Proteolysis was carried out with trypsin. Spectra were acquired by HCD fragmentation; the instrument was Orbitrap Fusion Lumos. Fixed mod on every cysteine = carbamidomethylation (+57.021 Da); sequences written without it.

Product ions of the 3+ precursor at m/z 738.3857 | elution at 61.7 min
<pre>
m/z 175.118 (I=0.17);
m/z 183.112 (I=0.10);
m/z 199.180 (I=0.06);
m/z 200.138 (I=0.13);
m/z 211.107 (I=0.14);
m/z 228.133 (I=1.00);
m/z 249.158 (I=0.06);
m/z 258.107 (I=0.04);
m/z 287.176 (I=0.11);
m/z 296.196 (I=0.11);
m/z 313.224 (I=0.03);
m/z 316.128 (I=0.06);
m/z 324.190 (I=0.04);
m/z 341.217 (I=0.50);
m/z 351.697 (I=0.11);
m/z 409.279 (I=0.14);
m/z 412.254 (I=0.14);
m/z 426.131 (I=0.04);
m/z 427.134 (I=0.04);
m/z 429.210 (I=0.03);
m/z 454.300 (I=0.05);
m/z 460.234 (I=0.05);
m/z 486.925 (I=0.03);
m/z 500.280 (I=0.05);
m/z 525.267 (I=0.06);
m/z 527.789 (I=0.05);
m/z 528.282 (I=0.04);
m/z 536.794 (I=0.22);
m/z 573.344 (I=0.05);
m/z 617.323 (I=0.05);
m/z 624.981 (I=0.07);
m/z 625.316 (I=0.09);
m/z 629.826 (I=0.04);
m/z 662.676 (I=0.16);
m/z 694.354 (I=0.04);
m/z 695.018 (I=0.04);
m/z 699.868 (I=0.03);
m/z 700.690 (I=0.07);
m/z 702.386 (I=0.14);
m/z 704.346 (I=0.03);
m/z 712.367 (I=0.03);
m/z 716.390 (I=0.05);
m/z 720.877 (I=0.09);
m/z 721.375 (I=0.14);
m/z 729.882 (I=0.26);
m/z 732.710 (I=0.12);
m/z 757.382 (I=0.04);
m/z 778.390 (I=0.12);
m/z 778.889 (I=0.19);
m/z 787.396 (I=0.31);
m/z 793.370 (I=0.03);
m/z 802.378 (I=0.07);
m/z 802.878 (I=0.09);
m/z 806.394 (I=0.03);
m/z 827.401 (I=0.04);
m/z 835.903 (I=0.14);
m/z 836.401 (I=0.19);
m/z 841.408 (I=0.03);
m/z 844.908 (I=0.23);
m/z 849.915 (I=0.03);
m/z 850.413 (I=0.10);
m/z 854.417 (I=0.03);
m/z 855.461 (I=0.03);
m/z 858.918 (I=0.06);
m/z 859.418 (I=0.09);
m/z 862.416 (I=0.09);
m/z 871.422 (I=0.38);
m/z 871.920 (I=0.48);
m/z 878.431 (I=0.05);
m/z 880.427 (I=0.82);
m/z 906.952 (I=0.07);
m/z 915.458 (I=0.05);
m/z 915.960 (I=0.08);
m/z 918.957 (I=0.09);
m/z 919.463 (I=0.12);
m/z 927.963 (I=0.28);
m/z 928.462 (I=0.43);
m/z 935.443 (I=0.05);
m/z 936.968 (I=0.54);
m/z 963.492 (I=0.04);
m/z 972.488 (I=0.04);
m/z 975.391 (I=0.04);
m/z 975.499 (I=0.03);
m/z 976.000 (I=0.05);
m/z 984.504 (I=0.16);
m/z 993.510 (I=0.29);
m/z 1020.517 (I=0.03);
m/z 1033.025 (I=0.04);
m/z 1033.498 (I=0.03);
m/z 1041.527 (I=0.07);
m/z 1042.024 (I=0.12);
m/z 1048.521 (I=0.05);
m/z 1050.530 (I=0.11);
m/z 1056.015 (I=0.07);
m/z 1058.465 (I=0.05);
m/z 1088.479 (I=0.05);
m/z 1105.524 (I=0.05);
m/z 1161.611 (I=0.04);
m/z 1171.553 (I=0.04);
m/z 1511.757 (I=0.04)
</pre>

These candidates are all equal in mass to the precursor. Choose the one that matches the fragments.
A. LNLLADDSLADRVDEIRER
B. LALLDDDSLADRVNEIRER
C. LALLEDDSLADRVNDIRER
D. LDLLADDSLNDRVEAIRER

Best fit: A
Matched b and y ions by option: 18 for A, 7 for B, 5 for C and 5 for D.

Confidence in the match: 99%
Fragment matches: 228.13 b2, 880.43 y15²⁺, 936.97 y16²⁺, 341.22 b3, 871.92 y15-NH3²⁺, 928.46 y16-NH3²⁺, 871.42 y15-H2O²⁺, 787.40 y13²⁺, 993.51 y17²⁺, 927.96 y16-H2O²⁺, 729.88 y12²⁺, 844.91 y14²⁺, 536.79 y8²⁺, 836.40 y14-NH3²⁺, 778.89 y13-NH3²⁺, 175.12 y1, 662.68 y17³⁺, 984.50 y17-H2O²⁺, 211.11 b2-NH3, 835.90 y14-H2O²⁺, 412.25 internal NLLA, 721.38 y12-NH3²⁺, 702.39 y5, 200.14 a2, 732.71 parent-NH3³⁺, 778.39 y13-H2O²⁺, 1042.02 y18-NH3²⁺, 287.18 y4²⁺, 1050.53 y18²⁺, 351.70 y5²⁺, 720.88 y12-H2O²⁺, 625.32 y16³⁺+i, 700.69 y18³⁺, 1041.53 y18-H2O²⁺, 624.98 y16³⁺, 454.30 b4, 573.34 y4, 527.79 y8-H2O²⁺, 528.28 y8-NH3²⁺, 324.19 b3-NH3, 1511.76 b14, 629.83 y10²⁺, 313.22 a3